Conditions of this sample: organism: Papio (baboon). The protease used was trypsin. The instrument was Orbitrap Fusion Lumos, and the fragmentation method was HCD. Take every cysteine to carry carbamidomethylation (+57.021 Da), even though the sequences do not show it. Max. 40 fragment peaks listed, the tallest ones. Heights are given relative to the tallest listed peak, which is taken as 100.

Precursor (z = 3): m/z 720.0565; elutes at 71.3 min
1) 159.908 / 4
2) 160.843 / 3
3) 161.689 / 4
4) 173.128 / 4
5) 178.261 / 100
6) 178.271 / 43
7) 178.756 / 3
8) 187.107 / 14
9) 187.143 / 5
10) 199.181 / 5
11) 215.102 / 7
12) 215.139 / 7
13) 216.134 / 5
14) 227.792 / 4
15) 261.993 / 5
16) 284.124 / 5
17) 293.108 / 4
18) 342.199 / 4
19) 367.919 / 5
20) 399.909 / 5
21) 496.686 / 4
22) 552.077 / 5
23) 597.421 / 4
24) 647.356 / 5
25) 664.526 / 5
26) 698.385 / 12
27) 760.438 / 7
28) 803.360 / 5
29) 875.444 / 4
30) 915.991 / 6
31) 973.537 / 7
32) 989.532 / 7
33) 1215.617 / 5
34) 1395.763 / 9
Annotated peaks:
m/z 647.356: y5
m/z 760.438: y6 +L
m/z 1395.763: y12
m/z 698.385: y12^2
m/z 915.991: y16^2
m/z 215.102: b2 +DV
m/z 187.107: a2
Proposed sequence: DVLGYSKPPEALQLMQQLK 0.90
Mods: none | Explained intensity: 19% | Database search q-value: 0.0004 | From protein: D-2-hydroxyglutarate dehydrogenase, mitochondrial (D2HGDH, A0A096N2N2) | Protein positions: 536-554 | Order not shown by the fragments: D1-V2, G4-K7, P8-Q13, M15-K19